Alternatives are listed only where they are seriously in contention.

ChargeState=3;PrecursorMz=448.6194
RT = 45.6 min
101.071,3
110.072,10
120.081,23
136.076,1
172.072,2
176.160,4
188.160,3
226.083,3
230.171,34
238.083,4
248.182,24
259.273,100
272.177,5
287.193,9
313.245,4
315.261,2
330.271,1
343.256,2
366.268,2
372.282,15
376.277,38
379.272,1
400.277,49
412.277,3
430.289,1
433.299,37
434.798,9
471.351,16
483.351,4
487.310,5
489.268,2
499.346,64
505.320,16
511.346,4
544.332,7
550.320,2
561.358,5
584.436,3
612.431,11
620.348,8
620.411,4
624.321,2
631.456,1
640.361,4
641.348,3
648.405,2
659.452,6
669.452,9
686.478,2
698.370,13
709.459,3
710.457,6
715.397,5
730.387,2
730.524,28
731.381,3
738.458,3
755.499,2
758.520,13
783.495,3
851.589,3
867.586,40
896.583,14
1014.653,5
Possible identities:
  [TMT6plex]-GLVIGNQGK[TMT6plex]	99%
Molecular formula: C54[13C]8H108N14[15N]2O16
Precursor error: +1.9 ppm
Intensity explained: 44%
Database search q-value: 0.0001
Taxon: Bacillus subtilis
Precursor neutral mass: 1342.836 Da
Identified fragments:
499.346 → b3
400.277 → b2
376.277 → y1
433.299 → y2
230.171 → cleaved tag
471.351 → a3
372.282 → a2
612.431 → b4
287.193 → b1
669.452 → b5
544.332 → y3-NH3
561.358 → y3
715.397 → y5-NH3
101.071 → imm(Q)
783.495 → b6
584.436 → a4
755.499 → a6

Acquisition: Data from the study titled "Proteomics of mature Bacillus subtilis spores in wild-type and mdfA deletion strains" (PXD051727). Derived from Bacillus subtilis PY79. Sample details: strain: PY79; material: mature spores; extract: high pH reversed-phase peptide fraction; fraction: 6. The proteins were cleaved with trypsin. The instrument used was Orbitrap Fusion.